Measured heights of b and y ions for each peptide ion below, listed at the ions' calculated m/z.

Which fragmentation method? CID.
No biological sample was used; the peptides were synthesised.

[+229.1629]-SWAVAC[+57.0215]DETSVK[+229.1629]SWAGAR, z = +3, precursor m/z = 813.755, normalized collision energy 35
303.178	2	y3
317.202	6	b1
374.215	4	y4
502.796	4	y7++
503.282	10	b2
552.330	4	y8++
560.294	5	y5
574.319	14	b3
595.846	10	y9++
646.370	34	y10++
647.326	16	y6
673.387	29	b4
710.891	100	y11++
744.424	15	b5
768.404	14	y12++
848.420	11	y13++
883.938	27	y14++
896.969	18	b12++
904.455	9	b6
933.472	6	y15++
940.485	9	b13++
968.991	11	y16++
1004.584	12	y7
1019.482	34	b7
1033.525	14	b14++
1062.031	27	y17++
1069.043	16	b15++
1097.554	12	b16++
1103.652	2	y8
1133.072	37	b17++
1148.524	9	b8
1190.684	4	y9
1249.572	2	b9
1291.732	3	y10
1336.604	2	b10
1420.775	2	y11
1435.672	1	b11
1535.802	1	y12
1695.832	1	y13

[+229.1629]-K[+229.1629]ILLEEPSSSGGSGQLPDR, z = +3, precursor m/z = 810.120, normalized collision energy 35
294.218	3	b1++
350.760	8	b2++
387.199	10	y3
407.302	17	b3++
463.844	14	b4++
500.283	5	y4
528.365	45	b5++
587.428	2	b1
592.886	100	b6++
622.797	22	y13++
628.341	1	y5
641.413	14	b7++
685.363	17	y6
700.512	3	b2
728.445	7	b9++
772.395	11	y7
800.472	3	b11++
813.596	3	b3
829.416	12	y8
872.498	6	b13++
886.438	18	y9
901.009	2	b14++
926.680	4	b4
965.038	9	b15++
973.470	11	y10
1021.580	19	b16++
1055.723	9	b5
1060.502	8	y11
1070.107	2	b17++
1127.620	15	b18++
1147.534	8	y12
1184.766	27	b6
1244.587	45	y13
1373.629	6	y14
1502.672	5	y15
1615.756	2	y16
1728.840	1	y17

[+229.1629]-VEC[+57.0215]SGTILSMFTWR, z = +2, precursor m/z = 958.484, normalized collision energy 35
329.239	30	b1
361.198	9	y2
458.281	55	b2
462.246	9	y3
470.739	1	y7++
527.281	9	y8++
577.805	1	y9++
606.316	3	y10++
609.314	15	y4
618.312	25	b3
705.344	22	b4
729.847	3	y12++
740.355	34	y5
762.365	22	b5
794.368	6	y13++
827.387	79	y6
863.413	78	b6
940.471	100	y7
976.497	54	b7
1053.555	30	y8
1089.581	61	b8
1154.603	18	y9
1176.613	34	b9
1211.624	42	y10
1298.656	51	y11
1307.654	13	b10
1454.722	24	b11
1458.687	69	y12
1555.770	16	b12
1587.729	69	y13
1741.849	18	b13

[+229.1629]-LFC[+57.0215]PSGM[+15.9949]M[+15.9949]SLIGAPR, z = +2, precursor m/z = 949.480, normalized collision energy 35
343.254	50	b1
490.323	50	b2
650.353	100	b3
1248.608	50	y12

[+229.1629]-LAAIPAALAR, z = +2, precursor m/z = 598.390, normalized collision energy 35
175.119	5	y1
246.156	2	y2
343.254	35	b1
414.291	30	b2
430.277	3	y4
485.328	100	b3
501.314	2	y5
695.465	2	b5
711.451	17	y7
766.502	13	b6
782.488	33	y8
837.540	24	b7
853.525	76	y9
950.624	11	b8
1021.661	12	b9

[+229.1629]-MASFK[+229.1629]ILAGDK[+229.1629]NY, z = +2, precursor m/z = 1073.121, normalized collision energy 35
361.211	4	b1
432.248	5	b2
519.280	6	b3
568.849	3	b6++
625.391	4	b7++
653.382	97	y3
660.909	3	b8++
666.348	5	b4
689.420	1	b9++
740.450	10	y9++
746.934	20	b10++
768.409	4	y4
813.985	5	y10++
825.430	34	y5
857.501	12	y11++
893.019	52	y12++
896.468	39	y6
925.562	22	b11++
982.584	100	b12++
1009.552	61	y7
1023.606	37	b5
1122.636	23	y8
1136.690	29	b6
1249.774	39	b7
1320.811	32	b8
1377.833	10	b9
1479.894	10	y9
1492.860	86	b10
1626.962	3	y10
1713.994	4	y11
1785.031	7	y12

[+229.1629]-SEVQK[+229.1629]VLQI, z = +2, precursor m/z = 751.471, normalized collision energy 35
317.202	3	b1
446.245	12	b2
515.818	37	b5++
545.313	7	b3
565.353	76	b6++
621.895	100	b7++
673.372	9	b4
685.924	89	b8++
829.571	7	y5
957.629	8	y6
1030.630	4	b5
1056.698	9	y7
1129.698	6	b6
1185.740	4	y8
1242.782	6	b7